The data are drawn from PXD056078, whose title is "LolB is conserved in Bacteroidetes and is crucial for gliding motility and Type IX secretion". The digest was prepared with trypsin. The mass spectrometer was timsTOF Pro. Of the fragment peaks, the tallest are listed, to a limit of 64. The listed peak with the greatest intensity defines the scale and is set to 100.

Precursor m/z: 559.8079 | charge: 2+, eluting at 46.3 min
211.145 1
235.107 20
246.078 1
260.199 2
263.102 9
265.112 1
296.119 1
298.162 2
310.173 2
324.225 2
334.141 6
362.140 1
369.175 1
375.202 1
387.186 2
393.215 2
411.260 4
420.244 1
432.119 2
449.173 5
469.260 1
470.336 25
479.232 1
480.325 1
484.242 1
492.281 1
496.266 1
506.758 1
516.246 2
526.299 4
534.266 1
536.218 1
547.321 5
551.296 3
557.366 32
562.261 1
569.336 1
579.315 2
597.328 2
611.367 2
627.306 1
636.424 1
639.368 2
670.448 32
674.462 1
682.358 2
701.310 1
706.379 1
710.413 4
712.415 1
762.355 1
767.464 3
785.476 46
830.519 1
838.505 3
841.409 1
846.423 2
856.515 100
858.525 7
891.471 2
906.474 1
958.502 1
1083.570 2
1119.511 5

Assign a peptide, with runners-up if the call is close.
DFADLSPLIK (firm, 99%)

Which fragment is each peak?
260.199 → y(2)
470.336 → y(4)
557.366 → y(5)
670.448 → y(6)
785.476 → y(7)
856.515 → y(8)
263.102 → b(2)
334.141 → b(3)
449.173 → b(4)
562.261 → b(5)
767.464 → y(7)-H2O
838.505 → y(8)-H2O
420.244 → y(8)-NH3^2+
841.409 → b(8)-H2O
235.107 → a(2)
551.296 → parent-NH3^2+
211.145 → internal PL
387.186 → internal ADLS
411.260 → internal LSPL